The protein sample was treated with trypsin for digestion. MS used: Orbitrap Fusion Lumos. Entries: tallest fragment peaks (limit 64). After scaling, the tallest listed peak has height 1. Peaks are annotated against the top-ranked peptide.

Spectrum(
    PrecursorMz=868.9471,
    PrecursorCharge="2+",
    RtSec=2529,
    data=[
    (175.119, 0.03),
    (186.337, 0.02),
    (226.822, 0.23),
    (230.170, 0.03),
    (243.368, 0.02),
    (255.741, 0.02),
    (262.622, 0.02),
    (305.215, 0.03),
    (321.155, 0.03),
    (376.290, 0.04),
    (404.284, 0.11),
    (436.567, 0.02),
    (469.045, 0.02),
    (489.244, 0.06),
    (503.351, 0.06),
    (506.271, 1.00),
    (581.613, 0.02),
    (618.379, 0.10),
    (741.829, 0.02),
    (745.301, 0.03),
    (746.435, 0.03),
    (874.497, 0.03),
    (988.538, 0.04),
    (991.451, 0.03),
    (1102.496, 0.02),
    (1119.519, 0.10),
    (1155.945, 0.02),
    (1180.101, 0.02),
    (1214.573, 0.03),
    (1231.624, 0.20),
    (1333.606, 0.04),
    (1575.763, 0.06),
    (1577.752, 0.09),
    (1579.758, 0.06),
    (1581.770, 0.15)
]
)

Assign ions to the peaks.
y1 (175.119), y4 (506.271), y9 (991.451), y10 (1119.519), y12 (1333.606), b1 (404.284), b2 (503.351), b3 (618.379), b4 (746.435), b5 (874.497), b6 (988.538), b9 (1231.624), y2-NH3 (321.155), y4-NH3 (489.244), y10-NH3 (1102.496), a1 (376.290), cleaved tag (305.215)

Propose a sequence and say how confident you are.
(tmtpro)-VVDQQNAGDPAYR
Confidence in the match: high

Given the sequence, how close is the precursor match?
The computed m/z is 868.9480; the error is therefore -1.0 ppm.

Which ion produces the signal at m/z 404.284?
At m/z 404.284: b1, corresponding to the first residue (V), charge 1+.

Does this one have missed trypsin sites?
None.